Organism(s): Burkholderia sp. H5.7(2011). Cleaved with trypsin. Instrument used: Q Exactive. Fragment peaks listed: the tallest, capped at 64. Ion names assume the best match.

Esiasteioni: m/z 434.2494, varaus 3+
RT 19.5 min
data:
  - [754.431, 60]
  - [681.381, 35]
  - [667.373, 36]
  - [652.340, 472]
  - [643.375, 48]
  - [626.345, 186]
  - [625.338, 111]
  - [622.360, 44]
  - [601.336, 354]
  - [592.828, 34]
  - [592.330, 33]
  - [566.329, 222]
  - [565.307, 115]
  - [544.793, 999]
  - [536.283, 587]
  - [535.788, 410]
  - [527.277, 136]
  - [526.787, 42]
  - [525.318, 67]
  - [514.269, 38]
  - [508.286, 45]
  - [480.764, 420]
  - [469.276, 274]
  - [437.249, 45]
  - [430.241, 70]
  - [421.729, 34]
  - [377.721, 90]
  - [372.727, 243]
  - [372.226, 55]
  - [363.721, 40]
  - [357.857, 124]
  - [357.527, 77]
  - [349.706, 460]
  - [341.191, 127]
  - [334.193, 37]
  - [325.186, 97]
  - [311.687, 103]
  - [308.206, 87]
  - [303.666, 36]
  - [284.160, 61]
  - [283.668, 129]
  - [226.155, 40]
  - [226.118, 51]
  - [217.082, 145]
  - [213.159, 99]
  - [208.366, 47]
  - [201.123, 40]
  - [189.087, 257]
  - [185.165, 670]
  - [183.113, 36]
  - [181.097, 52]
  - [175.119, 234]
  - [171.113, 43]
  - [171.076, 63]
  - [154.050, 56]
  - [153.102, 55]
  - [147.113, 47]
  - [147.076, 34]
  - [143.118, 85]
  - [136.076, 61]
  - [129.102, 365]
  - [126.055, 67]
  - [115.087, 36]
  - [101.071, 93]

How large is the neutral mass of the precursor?
Mass (neutral) 1299.726 Da, computed as (m/z − 1.00728) × 3.

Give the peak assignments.
y9^2 at 544.793, a2 at 185.165, y9-NH3^2 at 536.283, y8^2 at 480.764, y9-H2O^2 at 535.788, y10^2 at 601.336, TD-CO internal at 189.087, y6^2 at 372.727, y1 at 175.119, TD internal at 217.082, b2 at 213.159, immonium Q at 101.071, y5^2 at 308.206, y7^2 at 430.241, y6-H2O^2 at 363.721, y10-NH3^2 at 592.828, y7-NH3^2 at 421.729, y10-H2O^2 at 592.330

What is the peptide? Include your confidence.
- VIQTDEKGRVR - 99%

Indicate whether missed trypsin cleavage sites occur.
The enzyme failed to cut after K7 and R9, giving a count of 2.